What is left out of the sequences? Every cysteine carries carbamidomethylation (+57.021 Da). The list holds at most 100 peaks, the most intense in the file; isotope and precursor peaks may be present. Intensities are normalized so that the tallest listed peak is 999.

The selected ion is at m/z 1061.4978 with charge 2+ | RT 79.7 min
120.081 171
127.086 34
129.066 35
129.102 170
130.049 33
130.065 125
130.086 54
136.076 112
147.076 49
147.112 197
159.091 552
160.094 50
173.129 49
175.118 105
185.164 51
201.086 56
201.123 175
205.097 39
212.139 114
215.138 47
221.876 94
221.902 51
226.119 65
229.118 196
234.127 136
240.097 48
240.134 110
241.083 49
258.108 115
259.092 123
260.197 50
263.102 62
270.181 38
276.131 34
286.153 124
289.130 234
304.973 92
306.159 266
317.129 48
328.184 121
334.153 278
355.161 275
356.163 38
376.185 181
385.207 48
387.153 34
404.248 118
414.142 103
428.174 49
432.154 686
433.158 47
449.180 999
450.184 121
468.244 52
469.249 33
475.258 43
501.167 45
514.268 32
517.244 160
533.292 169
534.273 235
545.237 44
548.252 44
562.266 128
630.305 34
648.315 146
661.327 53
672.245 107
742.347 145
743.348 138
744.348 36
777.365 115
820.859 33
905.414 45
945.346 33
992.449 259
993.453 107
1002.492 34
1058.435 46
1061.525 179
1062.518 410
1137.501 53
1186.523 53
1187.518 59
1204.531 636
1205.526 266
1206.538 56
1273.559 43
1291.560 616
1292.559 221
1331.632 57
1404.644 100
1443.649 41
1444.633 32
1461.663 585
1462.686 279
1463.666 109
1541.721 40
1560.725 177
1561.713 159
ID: WFDIVGLSPDSQEDESGIK (99%)
PTMs: none
Error: -4.3 ppm
Intensity explained: 60%
Bond coverage: 15 of 18
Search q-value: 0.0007
Protein's organism: Mus musculus
Neutral mass: 2120.981 Da
Peptide ends: one end was not made by the enzyme
Residues whose order the peaks leave open: W1-F2, P9-D10, S16-G17
Marked peaks:
120.081	immonium F
129.102	y1-18
130.086	y1-17
147.112	y1
159.091	immonium W
160.094	immonium W M+1
173.129	LS-28 internal
201.123	LS internal
229.118	DI internal
240.097	QE-18 internal
258.108	QE internal
260.197	y2
263.102	FD internal
270.181	IVG internal
306.159	a2
328.184	DIV internal
334.153	b2
376.185	FDI internal
385.207	DIVG internal
404.248	y4
428.174	PDSQ internal
449.180	b3
450.184	b3 M+1
533.292	y5
545.237	y10-18^2
562.266	b4
630.305	y6-18
648.315	y6
661.327	b5
672.245	PDSQED internal
777.365	y7
905.414	y8
992.449	y9
993.453	y9 M+1
1186.523	y11-18
1187.518	y11-17
1204.531	y11
1205.526	y11 M+1
1206.538	y11 M+2
1273.559	y12-18
1291.560	y12
1292.559	y12 M+1
1404.644	y13
1443.649	y14-18
1444.633	y14-17
1461.663	y14
1560.725	y15

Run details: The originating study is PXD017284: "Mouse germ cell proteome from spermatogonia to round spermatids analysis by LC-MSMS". The biological source of the sample is Mus musculus. Recorded for this sample: material: male germ cells; fraction: fraction 1. The proteins underwent trypsin digestion. MS instrument: Q Exactive HF | fragmentation: HCD.